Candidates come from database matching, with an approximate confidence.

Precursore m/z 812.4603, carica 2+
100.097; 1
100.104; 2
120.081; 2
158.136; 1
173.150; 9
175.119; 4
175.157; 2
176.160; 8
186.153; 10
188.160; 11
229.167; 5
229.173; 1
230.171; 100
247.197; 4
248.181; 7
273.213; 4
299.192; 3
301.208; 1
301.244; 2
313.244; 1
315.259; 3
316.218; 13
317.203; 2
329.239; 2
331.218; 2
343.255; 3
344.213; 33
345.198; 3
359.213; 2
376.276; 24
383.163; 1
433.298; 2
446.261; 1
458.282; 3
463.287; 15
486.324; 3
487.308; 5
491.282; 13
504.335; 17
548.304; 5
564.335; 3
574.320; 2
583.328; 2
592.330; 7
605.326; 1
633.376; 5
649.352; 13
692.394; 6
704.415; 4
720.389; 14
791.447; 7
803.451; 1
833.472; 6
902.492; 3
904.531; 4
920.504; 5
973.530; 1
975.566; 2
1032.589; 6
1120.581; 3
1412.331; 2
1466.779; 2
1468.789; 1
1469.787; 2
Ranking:
1) (+229.16)-NFTGALSAEQK(+229.16) - very strong, 99%
Modifications: a TMT 6/10/11-plex tag on the N-terminus and a TMT 6/10/11-plex tag on K11
Monoisotopic mass: 1622.9034 Da
Mass error: +1.7 ppm
Bond coverage: 10 of 10
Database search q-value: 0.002
Taxon: Emiliania huxleyi
Order taken from the database: none
Fragment ions: 230.171 is tag ion; 344.213 is b1+; 376.276 is y1+; 504.335 is y2+; 463.287 is a2+; 720.389 is b5+; 649.352 is b4+; 491.282 is b2+; 316.218 is a1+; 791.447 is y5+; 592.330 is b3+; 833.472 is b6+; 1032.589 is y8+; 692.394 is a5+; 633.376 is y3+; 920.504 is b7+; 487.308 is y2-NH3+; 704.415 is y4+; 904.531 is y6+; 486.324 is y2-H2O+; 564.335 is a3+; 1120.581 is b9+; 902.492 is b7-H2O+; 120.081 is immonium F; 975.566 is y7+; 574.320 is b3-H2O+; 973.530 is b8-H2O+; 803.451 is p-H2O++

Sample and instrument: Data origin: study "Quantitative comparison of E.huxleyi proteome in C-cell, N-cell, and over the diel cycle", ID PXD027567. Biological source: Emiliania huxleyi. Proteolysis: trypsin. The measurements used Q Exactive HF as the mass spectrometer and HCD for fragmentation.